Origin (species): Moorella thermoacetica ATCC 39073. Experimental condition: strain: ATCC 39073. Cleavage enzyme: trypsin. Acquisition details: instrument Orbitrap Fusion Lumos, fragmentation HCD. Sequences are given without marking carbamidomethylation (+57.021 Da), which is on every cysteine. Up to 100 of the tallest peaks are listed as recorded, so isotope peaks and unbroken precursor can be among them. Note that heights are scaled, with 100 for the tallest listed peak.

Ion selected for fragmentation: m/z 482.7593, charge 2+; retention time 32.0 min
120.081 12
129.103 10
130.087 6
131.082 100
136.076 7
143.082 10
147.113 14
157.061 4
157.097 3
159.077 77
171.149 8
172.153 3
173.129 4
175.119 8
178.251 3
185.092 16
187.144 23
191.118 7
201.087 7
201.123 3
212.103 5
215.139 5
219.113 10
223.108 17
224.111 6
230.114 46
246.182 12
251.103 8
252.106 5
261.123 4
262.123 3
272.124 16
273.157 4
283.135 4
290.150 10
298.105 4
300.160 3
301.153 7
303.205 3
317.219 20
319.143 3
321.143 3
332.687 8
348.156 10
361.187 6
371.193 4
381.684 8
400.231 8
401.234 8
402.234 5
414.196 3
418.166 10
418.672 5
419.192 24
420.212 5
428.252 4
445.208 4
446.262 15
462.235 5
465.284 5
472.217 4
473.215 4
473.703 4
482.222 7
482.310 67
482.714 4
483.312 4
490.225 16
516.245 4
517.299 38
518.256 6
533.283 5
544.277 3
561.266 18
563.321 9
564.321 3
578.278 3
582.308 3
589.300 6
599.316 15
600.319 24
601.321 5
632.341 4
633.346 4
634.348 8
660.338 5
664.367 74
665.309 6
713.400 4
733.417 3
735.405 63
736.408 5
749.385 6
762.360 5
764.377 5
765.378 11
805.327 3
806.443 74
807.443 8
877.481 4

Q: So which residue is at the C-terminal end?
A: That is lysine (K).

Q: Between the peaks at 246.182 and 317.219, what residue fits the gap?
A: A difference of 71.037 is observed; it matches alanine (A), residue mass 71.037.

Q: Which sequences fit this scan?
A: SAAAFAEAVK (0.99)

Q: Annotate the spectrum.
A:
131.082  a2+
159.077  b2+
806.443  y8+
664.367  y6+
735.405  y7+
230.114  b3+
517.299  y5+
419.192  int(AFAE)
317.219  y3+
272.124  int(AEA)
446.262  y4+
147.113  y1+
246.182  y2+
120.081  F immonium
219.113  int(AF)
290.150  int(AAF)
129.103  y1-H2O+
348.156  int(FAE)
143.082  int(AA)
332.687  y6++
807.443  y8+ isotope
191.118  int(AF-CO)
301.153  b4+
201.087  int(AE)
130.087  y1-NH3+
361.187  int(AAAF)
736.408  y7+ isotope
212.103  b3-H2O+
371.193  int(AEAV)
273.157  a4+
428.252  y4-H2O+
877.481  y9+

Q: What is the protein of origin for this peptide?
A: Glutamate-1-semialdehyde 2,1-aminomutase (hemL, Q2RJ31), residues 10 to 19 (not unique: other genes encoding it, 1).

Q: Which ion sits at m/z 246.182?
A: It is y2+ at m/z 246.182: the last 2 residues (VK), charge 1+.